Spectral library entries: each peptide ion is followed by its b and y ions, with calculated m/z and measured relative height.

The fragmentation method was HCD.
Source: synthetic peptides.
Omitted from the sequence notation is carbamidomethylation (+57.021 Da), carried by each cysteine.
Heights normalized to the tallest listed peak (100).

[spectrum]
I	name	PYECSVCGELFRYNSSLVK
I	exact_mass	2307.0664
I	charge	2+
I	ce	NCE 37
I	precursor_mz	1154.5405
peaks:
147.113  30 (y_1)
246.181  29 (y_2)
261.123  100 (b_2)
359.265  12 (y_3)
390.166  89 (b_3)
446.297  10 (y_4)
533.329  12 (y_5)
550.197  27 (b_4)
637.229  15 (b_5)
810.436  13 (y_7)
1226.689  18 (y_10)
1412.753  43 (y_12)
1572.784  55 (y_13)
1671.852  18 (y_14)
1758.884  18 (y_15)
1918.915  11 (y_16)

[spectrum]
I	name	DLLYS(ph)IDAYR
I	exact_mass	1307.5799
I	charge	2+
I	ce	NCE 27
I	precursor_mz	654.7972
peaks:
175.119  14 (y_1)
229.118  100 (b_2)
338.182  12 (y_2)
342.202  48 (b_3)
409.219  16 (y_3)
484.200  10 (y_7²⁺)
524.246  35 (y_4)
540.742  48 (y_8²⁺)
637.330  18 (y_5)
804.329  59 (y_6)
967.392  56 (y_7)
1080.476  27 (y_8)

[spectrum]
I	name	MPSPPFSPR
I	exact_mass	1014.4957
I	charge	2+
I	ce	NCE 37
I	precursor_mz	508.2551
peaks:
175.119  8 (y_1)
229.101  8 (b_2)
272.172  6 (y_2)
302.166  28 (y_5²⁺)
316.133  18 (b_3)
350.692  100 (y_6²⁺)
359.204  7 (y_3)
413.185  1 (b_4)
442.735  2 (y_8²⁺)
506.272  13 (y_4)
603.325  75 (y_5)
700.378  57 (y_6)
787.410  49 (y_7)
884.462  31 (y_8)

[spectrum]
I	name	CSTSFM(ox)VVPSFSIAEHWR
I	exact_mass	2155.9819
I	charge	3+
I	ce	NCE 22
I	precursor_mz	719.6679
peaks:
175.119  27 (y_1)
248.070  29 (b_2)
349.118  22 (b_3)
615.307  100 (y_10²⁺)
627.300  8 (y_4)
664.841  54 (y_11²⁺)
698.337  43 (y_5)
714.375  34 (y_12²⁺)
730.253  19 (b_6)
787.893  75 (y_13²⁺)
829.322  31 (b_7)
861.427  64 (y_14²⁺)
898.453  7 (y_7)
904.943  93 (y_15²⁺)
928.390  11 (b_8)
955.467  83 (y_16²⁺)
998.983  19 (y_17²⁺)
1229.606  96 (y_10)

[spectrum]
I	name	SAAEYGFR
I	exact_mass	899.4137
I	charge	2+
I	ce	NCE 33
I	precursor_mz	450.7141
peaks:
159.076  64 (b_2)
175.119  15 (y_1)
230.114  16 (b_3)
271.640  2 (y_4²⁺)
322.187  5 (y_2)
359.156  3 (b_4)
379.209  31 (y_3)
542.272  90 (y_4)
671.315  50 (y_5)
742.352  100 (y_6)
813.389  6 (y_7)

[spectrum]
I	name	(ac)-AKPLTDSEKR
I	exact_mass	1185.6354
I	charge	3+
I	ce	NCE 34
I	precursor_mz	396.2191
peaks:
152.111  2 (y_2²⁺)
175.119  46 (y_1)
216.632  1 (y_3²⁺)
242.150  4 (b_2)
260.148  27 (y_4²⁺)
303.214  63 (y_2)
317.661  5 (y_5²⁺)
339.203  11 (b_3)
368.185  13 (y_6²⁺)
424.727  10 (y_7²⁺)
432.257  15 (y_3)
452.287  12 (b_4)
473.254  32 (y_8²⁺)
519.289  62 (y_4)
537.301  5 (y_9²⁺)
634.315  38 (y_5)
668.361  1 (b_6)
735.363  100 (y_6)
848.447  40 (y_7)
945.500  5 (y_8)

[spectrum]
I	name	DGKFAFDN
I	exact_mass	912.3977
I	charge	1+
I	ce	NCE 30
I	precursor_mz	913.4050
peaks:
133.061  10 (y_1)
248.088  16 (y_2)
301.151  34 (b_3)
395.156  14 (y_3)
448.219  88 (b_4)
519.256  100 (b_5)
613.262  15 (y_5)
666.325  47 (b_6)
781.352  33 (b_7)
798.378  14 (y_7)

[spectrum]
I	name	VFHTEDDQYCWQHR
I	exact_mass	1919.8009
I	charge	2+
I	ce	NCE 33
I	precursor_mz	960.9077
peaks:
175.119  45 (y_1)
247.144  2 (b_2)
312.178  34 (y_2)
384.203  100 (b_3)
440.236  28 (y_3)
485.251  18 (b_4)
614.293  7 (b_5)
626.316  24 (y_4)
718.786  3 (y_10²⁺)
729.320  11 (b_6)
769.310  16 (y_11²⁺)
786.346  32 (y_5)
837.839  87 (y_12²⁺)
844.347  15 (b_7)
911.374  19 (y_13²⁺)
949.410  26 (y_6)
972.406  7 (b_8)
1077.468  49 (y_7)
1135.469  6 (b_9)
1192.495  30 (y_8)
1295.500  2 (b_10)
1307.522  36 (y_9)
1436.565  46 (y_10)
1481.579  2 (b_11)
1537.612  67 (y_11)
1609.638  3 (b_12)
1674.671  7 (y_12)

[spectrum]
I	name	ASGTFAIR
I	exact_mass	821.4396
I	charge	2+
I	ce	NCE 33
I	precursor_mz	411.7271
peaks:
159.076  18 (b_2)
175.119  100 (y_1)
216.098  4 (b_3)
253.658  4 (y_4²⁺)
288.203  10 (y_2)
359.240  28 (y_3)
506.309  35 (y_4)
607.356  11 (y_5)
664.378  59 (y_6)
751.410  24 (y_7)

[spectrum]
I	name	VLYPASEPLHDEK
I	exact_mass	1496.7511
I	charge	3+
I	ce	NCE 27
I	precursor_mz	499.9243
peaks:
147.113  2 (y_1)
213.160  34 (b_2)
276.155  10 (y_2)
369.693  3 (y_6²⁺)
376.223  4 (b_3)
391.182  3 (y_3)
477.730  3 (y_8²⁺)
513.249  7 (y_9²⁺)
528.241  4 (y_4)
561.775  100 (y_10²⁺)
643.307  61 (y_11²⁺)
699.849  2 (y_12²⁺)
738.378  16 (y_6)
867.421  3 (y_7)
954.453  13 (y_8)
1025.490  9 (y_9)
1122.543  3 (y_10)

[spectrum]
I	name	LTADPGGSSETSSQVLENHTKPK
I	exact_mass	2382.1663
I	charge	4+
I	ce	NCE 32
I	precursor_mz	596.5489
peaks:
147.113  4 (y_1)
215.139  53 (b_2)
244.166  67 (y_2)
286.176  2 (b_3)
305.687  2 (y_5²⁺)
362.709  4 (y_6²⁺)
372.261  11 (y_3)
401.203  48 (b_4)
427.230  6 (y_7²⁺)
456.581  2 (y_12³⁺)
473.308  11 (y_4)
483.772  21 (y_8²⁺)
490.263  3 (y_13³⁺)
498.256  2 (b_5)
533.306  26 (y_9²⁺)
555.277  10 (b_6)
597.336  21 (y_10²⁺)
612.299  27 (b_7)
640.852  52 (y_11²⁺)
661.664  41 (y_19³⁺)
684.367  73 (y_12²⁺)
699.331  24 (b_8)
700.006  2 (y_20³⁺)
724.410  17 (y_6)
734.891  100 (y_13²⁺)
786.363  11 (b_9)
799.413  30 (y_14²⁺)
842.929  24 (y_15²⁺)
853.453  21 (y_7)
886.445  4 (y_16²⁺)
914.955  5 (y_17²⁺)
915.405  15 (b_10)
943.466  10 (y_18²⁺)
966.537  32 (y_8)
991.993  6 (y_19²⁺)
1016.453  1 (b_11)
1065.605  13 (y_9)
1193.664  2 (y_10)
1280.696  2 (y_11)
1367.728  1 (y_12)

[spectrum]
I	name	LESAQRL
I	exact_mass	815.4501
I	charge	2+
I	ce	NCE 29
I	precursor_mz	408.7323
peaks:
132.102  5 (y_1)
243.134  32 (b_2)
288.203  3 (y_2)
330.166  3 (b_3)
343.185  3 (b_6²⁺)
352.190  1 (y_6²⁺)
416.262  5 (y_3)
487.299  7 (y_4)
574.331  100 (y_5)
685.363  9 (b_6)
703.373  25 (y_6)